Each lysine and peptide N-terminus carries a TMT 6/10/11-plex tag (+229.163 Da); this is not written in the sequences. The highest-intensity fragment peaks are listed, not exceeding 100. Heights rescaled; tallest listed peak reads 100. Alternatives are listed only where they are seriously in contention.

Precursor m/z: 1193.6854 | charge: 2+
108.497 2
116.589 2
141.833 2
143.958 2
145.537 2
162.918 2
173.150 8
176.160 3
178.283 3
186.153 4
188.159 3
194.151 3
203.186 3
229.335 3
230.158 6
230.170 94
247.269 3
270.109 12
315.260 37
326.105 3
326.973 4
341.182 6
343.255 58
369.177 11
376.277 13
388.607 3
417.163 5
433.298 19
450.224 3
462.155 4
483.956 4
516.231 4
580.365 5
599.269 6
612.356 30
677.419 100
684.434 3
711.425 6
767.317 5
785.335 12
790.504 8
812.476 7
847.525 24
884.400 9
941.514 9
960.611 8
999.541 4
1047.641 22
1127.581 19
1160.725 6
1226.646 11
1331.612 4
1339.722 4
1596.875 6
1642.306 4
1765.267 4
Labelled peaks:
230.170 → intact tag
270.109 → PGD internal
315.260 → a1
343.255 → b1
369.177 → PGDV internal
376.277 → y1
417.163 → TEGE internal
433.298 → y2
580.365 → y3
599.269 → PGDVTE internal
612.356 → b4
677.419 → y4
711.425 → b5
790.504 → y5
812.476 → b6
847.525 → y6
941.514 → b7
960.611 → y7
1047.641 → y8
1127.581 → b9
1160.725 → y9
1226.646 → b10
1339.722 → b11
1596.875 → b14
Peptide: LPGDVTEGEVISLGLPFGK 0.99
Modified residues: only the fixed ones | Molecular formula: C104[13C]8H182N22[15N]2O32 | Calculated mass: 2385.3561 Da | Mass error: +0.1 ppm | Bond coverage: 15 of 18 | Precursor neutral mass: 2385.356 Da | Stretches of unproven order: P2-D4, G8-E9

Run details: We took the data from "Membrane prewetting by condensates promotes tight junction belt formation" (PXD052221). Taxon: Canis lupus familiaris. The protease used was trypsin. MS instrument: Orbitrap Fusion Lumos.